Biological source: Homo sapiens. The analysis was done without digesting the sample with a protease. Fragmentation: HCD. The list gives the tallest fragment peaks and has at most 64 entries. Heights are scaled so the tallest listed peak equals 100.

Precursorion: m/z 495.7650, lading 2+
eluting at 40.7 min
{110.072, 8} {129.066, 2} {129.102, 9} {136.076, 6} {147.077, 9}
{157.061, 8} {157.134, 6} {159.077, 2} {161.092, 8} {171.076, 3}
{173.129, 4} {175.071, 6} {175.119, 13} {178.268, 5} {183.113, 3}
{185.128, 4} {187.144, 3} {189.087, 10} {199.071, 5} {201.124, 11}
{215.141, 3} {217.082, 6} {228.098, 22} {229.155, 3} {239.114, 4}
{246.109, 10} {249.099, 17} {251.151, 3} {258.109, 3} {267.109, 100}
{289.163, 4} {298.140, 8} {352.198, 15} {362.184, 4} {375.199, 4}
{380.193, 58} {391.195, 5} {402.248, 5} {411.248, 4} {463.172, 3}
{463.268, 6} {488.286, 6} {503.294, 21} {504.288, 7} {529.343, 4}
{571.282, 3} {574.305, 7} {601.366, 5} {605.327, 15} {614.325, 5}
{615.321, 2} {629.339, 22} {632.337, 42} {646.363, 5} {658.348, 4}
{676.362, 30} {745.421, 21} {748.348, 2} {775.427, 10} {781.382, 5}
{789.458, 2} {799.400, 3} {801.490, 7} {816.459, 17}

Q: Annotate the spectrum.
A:
m/z 147.077: a2
m/z 157.061: b2-H2O
m/z 175.071: b2
m/z 175.119: y1
m/z 228.098: b3-H2O
m/z 246.109: b3
m/z 289.163: y2
m/z 402.248: y3
m/z 503.294: y4
m/z 614.325: y5-H2O
m/z 632.337: y5
m/z 745.421: y6
m/z 816.459: y7

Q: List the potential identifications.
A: SSALETINR
ID confidence: secure